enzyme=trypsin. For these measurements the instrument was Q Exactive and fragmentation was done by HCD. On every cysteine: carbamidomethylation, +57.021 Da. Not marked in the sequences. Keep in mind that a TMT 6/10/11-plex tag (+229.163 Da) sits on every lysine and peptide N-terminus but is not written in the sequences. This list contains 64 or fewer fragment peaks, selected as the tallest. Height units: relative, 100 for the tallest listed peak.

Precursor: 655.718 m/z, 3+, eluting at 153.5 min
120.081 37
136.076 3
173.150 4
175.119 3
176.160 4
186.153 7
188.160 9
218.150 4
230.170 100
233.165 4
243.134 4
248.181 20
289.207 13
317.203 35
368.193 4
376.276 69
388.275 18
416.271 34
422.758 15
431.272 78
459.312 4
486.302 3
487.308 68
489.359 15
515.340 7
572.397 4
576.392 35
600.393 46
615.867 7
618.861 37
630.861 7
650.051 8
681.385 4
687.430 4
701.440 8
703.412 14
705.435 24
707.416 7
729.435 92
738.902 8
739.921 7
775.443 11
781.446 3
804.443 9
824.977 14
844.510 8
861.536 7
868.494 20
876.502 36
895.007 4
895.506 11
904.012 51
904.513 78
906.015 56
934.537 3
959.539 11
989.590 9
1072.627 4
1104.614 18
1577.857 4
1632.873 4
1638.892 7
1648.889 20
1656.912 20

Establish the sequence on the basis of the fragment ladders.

The precursor is at m/z 655.718, its charge is 3+, and its neutral mass is 1964.132 Da.

The y ions, taken from the C-terminus, build up from water plus a proton (19.018):
y1 376.276: +357.258 = K(+229.16)
y2 489.359: +113.083 = L/I
y3 576.392: +87.033 = S
y4 705.435: +129.043 = E
y5 861.536: +156.101 = R
From the final y ion to the full peptide (MH+): 1103.60 = residues not identified by this step

Here is the b series, read from the N-terminus and starting from a proton (1.007):
b1 317.203: +316.196 = S with the terminal +229.16
b2 416.271: +99.068 = V
b3 487.308: +71.037 = A
b4 600.393: +113.085 = L/I
b5 729.435: +129.042 = E
b6 876.502: +147.067 = F
b7 989.590: +113.088 = L/I
b8 1104.614: +115.024 = D

The matching peptide is SVALEFLDRESIK; 1964.135 Da is its calculated mass. Note that the steps do not separate L from I.

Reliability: firm, 99%
Peak assignments: cleaved tag at 230.17; b5 at 729.44; y5(2+) at 431.27; y1 at 376.28; b3 at 487.31; b4 at 600.39; immonium F at 120.08; y8(2+) at 618.86; b6 at 876.50; y3 at 576.39; b1 at 317.20; b2 at 416.27; y4 at 705.44; b8 at 1104.61; a2 at 388.28; y2 at 489.36; y5-NH3(2+) at 422.76; y12(2+) at 824.98; a1 at 289.21; y11(2+) at 775.44; y6-NH3 at 959.54; b7 at 989.59; a5 at 701.44; y5-NH3 at 844.51; b11(2+) at 738.90; y5 at 861.54; b9(2+) at 630.86; y10(2+) at 739.92; a3 at 459.31; y7-NH3 at 1072.63; a4 at 572.40; LE internal at 243.13; y4-H2O at 687.43